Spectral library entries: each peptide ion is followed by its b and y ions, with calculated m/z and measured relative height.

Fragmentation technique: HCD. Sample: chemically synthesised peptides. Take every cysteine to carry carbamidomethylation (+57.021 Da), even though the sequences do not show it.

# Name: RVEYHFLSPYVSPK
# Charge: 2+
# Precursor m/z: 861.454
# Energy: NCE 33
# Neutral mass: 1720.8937
mass/charge    Relative       Annotation
--------------------------------------------
147.113        341            y1
244.166        999            y2
331.198        689            y3
385.219        130            b3
430.266        85             y4
473.251        140            b7++
516.767        366            b8++
548.283        36             b4
565.293        163            b9++
593.329        33             y5
646.825        275            b10++
685.342        204            b5
690.382        194            y6
696.359        82             b11++
739.875        102            b12++
777.414        110            y7
832.410        121            b6
945.494        273            b7
1032.526       355            b8
1037.567       36             y9
1292.642       168            b10
1391.711       220            b11
1478.743       236            b12

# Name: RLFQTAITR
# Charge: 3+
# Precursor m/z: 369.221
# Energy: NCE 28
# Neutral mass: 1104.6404
mass/charge    Relative       Annotation
--------------------------------------------
175.119        185            y1
195.129        41             y3++
230.648        12             y4++
270.192        279            b2
273.163        41             b4++
276.167        536            y2
281.171        6              y5++
323.687        13             b5++
389.251        999            y3
417.261        527            b3
460.288        526            y4
545.319        347            b4
561.336        368            y5
646.367        159            b5
689.394        31             y6
717.404        50             b6

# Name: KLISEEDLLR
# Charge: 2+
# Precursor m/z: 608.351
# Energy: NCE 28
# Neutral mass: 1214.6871
mass/charge    Relative       Annotation
--------------------------------------------
175.119        108            y1
242.186        252            b2
288.203        20             y2
355.270        280            b3
401.287        197            y3
442.302        38             b4
487.761        27             y8++
516.314        64             y4
544.303        8              y9++
571.345        38             b5
645.357        128            y5
700.388        25             b6
774.399        137            y6
815.415        96             b7
861.431        819            y7
928.499        24             b8
974.515        999            y8
1041.583       40             b9
1087.599       445            y9

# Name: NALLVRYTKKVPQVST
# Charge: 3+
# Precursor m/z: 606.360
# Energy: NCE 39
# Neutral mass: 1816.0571
mass/charge    Relative       Annotation
--------------------------------------------
120.066        801            y1
186.087        999            b2
207.098        625            y2
299.171        594            b3
531.277        392            y5
594.367        51             b10++
643.901        213            b11++
667.425        78             b6
692.427        56             b12++
756.456        70             b13++
758.441        40             y7
759.954        122            y13++
816.496        86             y14++
852.014        51             y15++
931.536        72             b8
1059.631       174            b9
1187.726       108            b10
1286.794       115            b11

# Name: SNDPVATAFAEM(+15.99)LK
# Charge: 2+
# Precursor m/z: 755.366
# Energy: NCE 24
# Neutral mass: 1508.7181
mass/charge    Relative       Annotation
--------------------------------------------
147.113        47             y1
202.082        200            b2
260.197        34             y2
317.109        486            b3
407.232        63             y3
414.162        114            b4
513.230        173            b5
536.275        97             y4
548.789        4              y10++
584.267        298            b6
597.315        999            y11++
607.312        173            y5
654.829        200            y12++
685.315        135            b7
711.850        6              y13++
754.380        368            y6
756.352        73             b8
825.417        391            y7
903.421        28             b9
926.465        596            y8
974.458        20             b10
997.502        562            y9
1096.571       116            y10
1103.500       13             b11
1193.623       460            y11
1250.536       13             b12
1308.650       97             y12

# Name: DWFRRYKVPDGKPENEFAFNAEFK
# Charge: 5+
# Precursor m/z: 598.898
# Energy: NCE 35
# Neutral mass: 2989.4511
mass/charge    Relative       Annotation
--------------------------------------------
147.113        999            y1
294.181        866            y2
423.224        207            y3
455.235        251            b10+++
494.261        507            y4
526.775        192            b7++
576.309        297            b8++
592.306        201            b14+++
608.304        750            y5
624.835        291            b9++
673.334        598            b16+++
682.349        864            b10++
710.860        210            b11++
722.357        287            b17+++
755.372        556            y6
774.907        434            b12++
826.409        398            y7

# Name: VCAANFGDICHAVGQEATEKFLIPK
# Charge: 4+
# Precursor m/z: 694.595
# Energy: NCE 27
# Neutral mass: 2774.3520
mass/charge    Relative       Annotation
--------------------------------------------
147.113        114            y1
244.166        773            y2
260.106        696            b2
331.143        202            b3
357.250        57             y3
402.181        97             b4
516.224        44             b5
523.816        63             y9++
647.680        86             y17+++
680.877        109            y12++
686.023        45             y18+++
705.030        235            y19+++
754.053        204            y20+++
792.067        372            y21+++
815.746        420            y22+++
834.459        186            y15++
839.425        999            y23+++
892.768        209            y24+++
914.475        57             y16++
971.017        68             y17++
975.587        71             y8
1028.530       43             y18++
1057.041       135            y19++
1130.575       113            y20++

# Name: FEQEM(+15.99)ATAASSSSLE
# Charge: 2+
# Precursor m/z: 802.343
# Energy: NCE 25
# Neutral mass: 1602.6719
mass/charge    Relative       Annotation
--------------------------------------------
148.060        453            y1
261.145        999            y2
277.118        94             b2
348.177        212            y3
405.177        184            b3
435.209        231            y4
522.241        235            y5
534.219        176            b4
609.273        552            y6
680.310        390            y7
681.255        225            b5
751.347        270            y8
752.292        369            b6
852.395        129            y9
853.340        340            b7
924.377        473            b8
995.414        613            b9
1082.446       200            b10